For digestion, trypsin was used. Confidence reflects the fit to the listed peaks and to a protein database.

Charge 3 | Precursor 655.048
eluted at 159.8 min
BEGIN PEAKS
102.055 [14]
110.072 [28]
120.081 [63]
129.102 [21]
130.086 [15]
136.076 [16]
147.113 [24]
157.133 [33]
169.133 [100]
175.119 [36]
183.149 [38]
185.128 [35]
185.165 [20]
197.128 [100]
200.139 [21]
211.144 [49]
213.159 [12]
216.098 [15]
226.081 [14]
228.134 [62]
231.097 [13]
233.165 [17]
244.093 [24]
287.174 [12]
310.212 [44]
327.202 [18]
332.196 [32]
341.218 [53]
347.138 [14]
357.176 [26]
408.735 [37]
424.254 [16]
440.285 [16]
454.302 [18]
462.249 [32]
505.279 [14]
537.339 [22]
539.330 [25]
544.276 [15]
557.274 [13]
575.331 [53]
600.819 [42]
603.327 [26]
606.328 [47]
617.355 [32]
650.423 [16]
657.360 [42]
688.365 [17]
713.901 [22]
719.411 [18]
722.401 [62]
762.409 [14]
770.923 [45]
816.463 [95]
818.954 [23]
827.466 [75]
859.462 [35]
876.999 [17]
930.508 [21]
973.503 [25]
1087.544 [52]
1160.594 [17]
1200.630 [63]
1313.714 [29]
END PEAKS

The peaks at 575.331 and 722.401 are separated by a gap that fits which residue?
For a gap of 147.070, the match is phenylalanine (F), with residue mass 147.068.

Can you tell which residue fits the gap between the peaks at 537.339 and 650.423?
The spacing of 113.084 matches leucine or isoleucine (L/I), whose residue mass is 113.084.

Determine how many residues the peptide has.
A total of 17 residues.

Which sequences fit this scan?
1. IPVINLILNNHFLGMVR	0.99

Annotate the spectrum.
110.072 = imm. H | 120.081 = imm. F | 169.133 = int. PV-28 | 175.119 = y1 | 183.149 = a2 | 185.165 = int. VI-28 | 197.128 = int. PV | 200.139 = int. IN-28 | 211.144 = b2 | 213.159 = int. VI | 228.134 = int. IN | 310.212 = b3 | 327.202 = int. VIN | 341.218 = int. INL | 424.254 = int. PVIN | 440.285 = int. VINL | 454.302 = int. INLI | 462.249 = y4 | 537.339 = b5 | 544.276 = y9^2+ | 575.331 = y5 | 600.819 = y10^2+ | 617.355 = y16^3+ | 650.423 = b6 | 657.360 = y11^2+ | 713.901 = y12^2+ | 722.401 = y6 | 762.409 = y13-17^2+ | 770.923 = y13^2+ | 818.954 = y14-17^2+ | 827.466 = y14^2+ | 859.462 = y7 | 876.999 = y15^2+ | 973.503 = y8 | 1087.544 = y9 | 1200.630 = y10 | 1313.714 = y11